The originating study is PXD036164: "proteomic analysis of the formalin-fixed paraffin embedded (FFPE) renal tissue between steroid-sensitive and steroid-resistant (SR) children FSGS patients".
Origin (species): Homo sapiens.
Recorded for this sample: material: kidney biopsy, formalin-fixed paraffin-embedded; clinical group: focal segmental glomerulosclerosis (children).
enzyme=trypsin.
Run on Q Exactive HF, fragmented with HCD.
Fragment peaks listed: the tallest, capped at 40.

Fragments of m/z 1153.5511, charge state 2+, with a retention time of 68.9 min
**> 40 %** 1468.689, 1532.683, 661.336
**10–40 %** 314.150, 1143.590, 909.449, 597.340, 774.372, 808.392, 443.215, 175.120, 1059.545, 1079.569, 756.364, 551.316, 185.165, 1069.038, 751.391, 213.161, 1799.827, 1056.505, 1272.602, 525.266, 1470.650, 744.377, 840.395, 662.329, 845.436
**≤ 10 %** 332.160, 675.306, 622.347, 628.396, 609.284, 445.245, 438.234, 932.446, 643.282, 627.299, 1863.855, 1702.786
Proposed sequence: LVDDPSFPYESFTFPELM[Oxidation]R
Reliability: 75%
Could also be: LVDDPSFPYESFTFP[Oxidation]ELMR (20%)
Species: Homo sapiens
Ions assigned (best match): 1532.683 -> y12, 661.336 -> y5, 314.150 -> int(PSF-H2O), 909.449 -> y7, 597.340 -> y5-CH4SO, 774.372 -> b7, 808.392 -> y6, 443.215 -> b4, 175.120 -> y1, 756.364 -> b7-H2O, 185.165 -> a2, 213.161 -> b2, 1056.505 -> y8, 1272.602 -> y10, 840.395 -> y13++, 332.160 -> int(PSF), 609.284 -> b6-H2O, 932.446 -> y15++, 627.299 -> b6, 1863.855 -> y15